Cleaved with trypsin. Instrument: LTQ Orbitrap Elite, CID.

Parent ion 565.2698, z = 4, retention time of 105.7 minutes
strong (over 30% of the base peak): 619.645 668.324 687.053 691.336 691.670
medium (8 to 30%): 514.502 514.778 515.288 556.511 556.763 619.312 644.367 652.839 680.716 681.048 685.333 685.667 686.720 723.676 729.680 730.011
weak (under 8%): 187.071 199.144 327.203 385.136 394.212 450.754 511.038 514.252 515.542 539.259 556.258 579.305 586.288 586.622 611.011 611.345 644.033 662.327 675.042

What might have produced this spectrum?
ADSEVHWEFEQIQDNVRR
Estimated confidence: 99%
Alternatives: none in contention

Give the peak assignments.
y16+++ isotope at 691.670 | y16+++ at 691.336 | y14+++ isotope at 619.645 | y14+++ at 619.312 | y17+++ isotope at 730.011 | y8++ at 514.778 | y17+++ at 729.680 | y10++ at 652.839 | y13+++ isotope at 586.622 | y9++ at 579.305 | b2+ at 187.071 | y7++ at 450.754 | b4-H2O+ at 385.136 | y13+++ at 586.288 | y6++ at 394.212 | y15+++ at 662.327

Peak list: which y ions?
y6, y7, y8, y9, y10, y13, y14, y15, y16 and y17.